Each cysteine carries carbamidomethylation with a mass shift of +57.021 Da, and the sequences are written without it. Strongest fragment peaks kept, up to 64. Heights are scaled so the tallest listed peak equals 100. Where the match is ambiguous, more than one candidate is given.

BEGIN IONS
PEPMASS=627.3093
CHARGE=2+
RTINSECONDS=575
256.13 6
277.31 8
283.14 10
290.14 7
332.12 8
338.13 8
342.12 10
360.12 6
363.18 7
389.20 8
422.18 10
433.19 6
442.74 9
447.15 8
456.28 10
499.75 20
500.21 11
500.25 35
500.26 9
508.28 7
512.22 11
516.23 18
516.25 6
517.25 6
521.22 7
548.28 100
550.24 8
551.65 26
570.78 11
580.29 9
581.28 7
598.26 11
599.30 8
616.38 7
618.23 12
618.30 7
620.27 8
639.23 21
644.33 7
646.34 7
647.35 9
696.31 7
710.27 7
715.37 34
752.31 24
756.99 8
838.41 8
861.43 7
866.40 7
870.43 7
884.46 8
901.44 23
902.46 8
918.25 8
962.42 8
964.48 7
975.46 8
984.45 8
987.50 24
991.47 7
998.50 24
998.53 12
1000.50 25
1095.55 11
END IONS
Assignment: SAPPWAKPEDR - 99%
Modified residues: none | Monoisotopic mass: 1252.6200 Da | Mass error: -12.7 ppm | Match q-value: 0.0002 | Specificity: one end was not made by the enzyme | Order not shown by the fragments: S1-A2, P8-E9, D10-R11
Peak identities:
b3	256.13
y8++	499.75
y4	516.23
y9++	548.28
prec-H2O++	618.30
y5	644.33
y6	715.37
y7	901.44
b9	964.48
y8	998.50
y9	1095.55

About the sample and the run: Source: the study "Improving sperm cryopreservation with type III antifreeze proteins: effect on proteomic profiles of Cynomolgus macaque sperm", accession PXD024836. Conditions of this sample: organism: Macaca fascicularis; material: sperm. The proteins had been digested by trypsin. Acquisition was done on timsTOF Pro.